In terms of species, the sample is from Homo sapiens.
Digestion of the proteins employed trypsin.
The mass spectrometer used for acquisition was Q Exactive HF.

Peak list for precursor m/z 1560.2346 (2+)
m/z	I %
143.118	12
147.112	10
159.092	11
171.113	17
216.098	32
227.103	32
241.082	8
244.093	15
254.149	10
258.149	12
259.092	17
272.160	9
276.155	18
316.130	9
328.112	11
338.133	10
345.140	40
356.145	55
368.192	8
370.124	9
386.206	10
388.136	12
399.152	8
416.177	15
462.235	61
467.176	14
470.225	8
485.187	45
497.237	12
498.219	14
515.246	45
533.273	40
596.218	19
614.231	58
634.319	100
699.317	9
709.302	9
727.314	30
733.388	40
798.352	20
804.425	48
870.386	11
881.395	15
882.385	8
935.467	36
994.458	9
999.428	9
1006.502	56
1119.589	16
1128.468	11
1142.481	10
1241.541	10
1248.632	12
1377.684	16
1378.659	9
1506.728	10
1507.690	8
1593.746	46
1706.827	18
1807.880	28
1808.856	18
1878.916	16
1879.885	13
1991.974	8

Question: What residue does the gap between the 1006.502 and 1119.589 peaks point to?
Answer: Gap 113.087: leucine or isoleucine (L/I), residue mass 113.084.

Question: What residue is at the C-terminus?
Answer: The residue is lysine (K).

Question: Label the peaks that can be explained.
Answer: 634.319 [y5] | 462.235 [y3] | 614.231 [internal-PEEEE] | 1006.502 [y9] | 356.145 [internal-EPE] | 804.425 [y7] | 1593.746 [y14] | 485.187 [internal-EPEE] | 515.246 [b5] | 345.140 [internal-TNE] | 533.273 [y4] | 733.388 [y6] | 935.467 [y8] | 227.103 [internal-EP] | 216.098 [internal-TN] | 727.314 [internal-PEEEEL] | 1807.880 [y16] | 276.155 [y2] | 1706.827 [y15] | 171.113 [b2] | 259.092 [internal-EE] | 1377.684 [y12] | 1878.916 [y17] | 1119.589 [y10] | 244.093 [internal-NE] | 498.219 [b5-NH3] | 388.136 [internal-EEE] | 1248.632 [y11] | 497.237 [b5-H2O] | 143.118 [a2] | 870.386 [b8] | 159.092 [imm(W)] | 1128.468 [b10] | 147.112 [y1] | 1506.728 [y13] | 386.206 [b4] | 338.133 [internal-EPE-H2O] | 254.149 [b3-H2O] | 272.160 [b3] | 316.130 [internal-WE] | 999.428 [b9] | 370.124 [internal-EEE-H2O] | 368.192 [b4-H2O] | 241.082 [internal-EE-H2O]

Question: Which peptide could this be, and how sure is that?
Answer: AVTNEPEEEELATLSEEEIAMAVTAWEK (very high)

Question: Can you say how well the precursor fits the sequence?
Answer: The computed m/z is 1560.2343; the error is therefore +0.2 ppm.

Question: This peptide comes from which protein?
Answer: Methionine--tRNA ligase, cytoplasmic (MARS1, P56192), residues 215 to 242.